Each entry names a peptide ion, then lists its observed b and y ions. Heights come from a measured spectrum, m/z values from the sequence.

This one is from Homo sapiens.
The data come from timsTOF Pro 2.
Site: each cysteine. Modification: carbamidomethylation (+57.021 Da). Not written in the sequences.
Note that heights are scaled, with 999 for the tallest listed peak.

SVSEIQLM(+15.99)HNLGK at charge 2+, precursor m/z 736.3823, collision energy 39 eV
274.140	545	b3
403.182	394	b4
431.261	315	y4
516.266	630	b5
568.320	424	y5
644.325	412	b6
715.356	733	y6
757.409	999	b7
828.440	321	y7
904.444	139	b8
956.498	520	y8
1041.503	363	b9
1069.582	430	y9
1198.625	254	y10
1268.630	224	b11
1285.657	406	y11

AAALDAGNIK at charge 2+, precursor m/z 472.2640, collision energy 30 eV
260.197	813	y2
374.240	697	y3
431.261	612	y4
442.230	565	b5
502.298	410	y5
513.267	356	b6
570.288	426	b7
617.325	999	y6
730.409	837	y7
801.446	906	y8
872.484	372	y9

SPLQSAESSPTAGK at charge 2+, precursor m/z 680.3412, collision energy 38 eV
426.235	999	b4
473.272	847	y5
513.267	372	b5
560.304	719	y6
647.336	576	y7
713.346	305	b7
776.378	584	y8
847.416	195	y9
934.448	601	y10
1062.506	559	y11
1175.590	76	y12